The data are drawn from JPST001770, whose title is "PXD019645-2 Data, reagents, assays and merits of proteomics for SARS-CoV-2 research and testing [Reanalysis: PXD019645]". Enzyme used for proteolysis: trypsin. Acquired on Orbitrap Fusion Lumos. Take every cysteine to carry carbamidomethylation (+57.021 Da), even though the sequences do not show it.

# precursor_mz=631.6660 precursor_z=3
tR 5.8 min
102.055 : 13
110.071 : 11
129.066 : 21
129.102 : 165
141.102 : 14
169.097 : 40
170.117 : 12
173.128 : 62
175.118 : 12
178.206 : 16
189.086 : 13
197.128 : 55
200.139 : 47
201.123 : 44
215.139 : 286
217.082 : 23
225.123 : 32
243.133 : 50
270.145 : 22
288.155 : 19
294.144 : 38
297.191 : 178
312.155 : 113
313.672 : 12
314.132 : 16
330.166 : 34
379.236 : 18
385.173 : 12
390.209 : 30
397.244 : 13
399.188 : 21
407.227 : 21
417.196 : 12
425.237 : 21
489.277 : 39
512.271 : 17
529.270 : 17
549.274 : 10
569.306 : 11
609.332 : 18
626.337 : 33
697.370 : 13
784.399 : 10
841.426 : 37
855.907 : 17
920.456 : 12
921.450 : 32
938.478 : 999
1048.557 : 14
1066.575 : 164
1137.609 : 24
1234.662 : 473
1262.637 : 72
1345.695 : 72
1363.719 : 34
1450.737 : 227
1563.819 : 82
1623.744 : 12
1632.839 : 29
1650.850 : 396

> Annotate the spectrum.
102.055 a1
110.071 imm H
141.102 internal-PA-CO
169.097 internal-PA
173.128 internal-IS-CO
175.118 y1
189.086 internal-SE-CO
200.139 internal-AK
201.123 internal-IS
215.139 a2
217.082 internal-SE
225.123 b2-H2O
243.133 b2
270.145 internal-SLS-H2O
288.155 internal-SLS
297.191 internal-PAK
312.155 b3-H2O
313.672 y5++
314.132 internal-SEP
330.166 b3
385.173 internal-SEPA
390.209 y3
417.196 internal-SLSE
425.237 b4-H2O
489.277 y4
512.271 b5-H2O
549.274 internal-PGSAHV
569.306 y11++
626.337 y5
697.370 y6
784.399 y7
841.426 y8
921.450 y9-NH3
938.478 y9
1048.557 y10-H2O
1066.575 y10
1137.609 y11
1234.662 y12
1345.695 y13-H2O
1450.737 y14
1563.819 y15
1632.839 y16-H2O
1650.850 y16

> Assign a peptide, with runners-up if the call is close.
EISLSEPAKPGSAHVQSR
Chance of being right: 0.99
Could also be: none in contention

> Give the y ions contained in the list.
y1, y3, y4, y5, y6, y7, y8, y9, y10, y11, y12, y14, y15 and y16.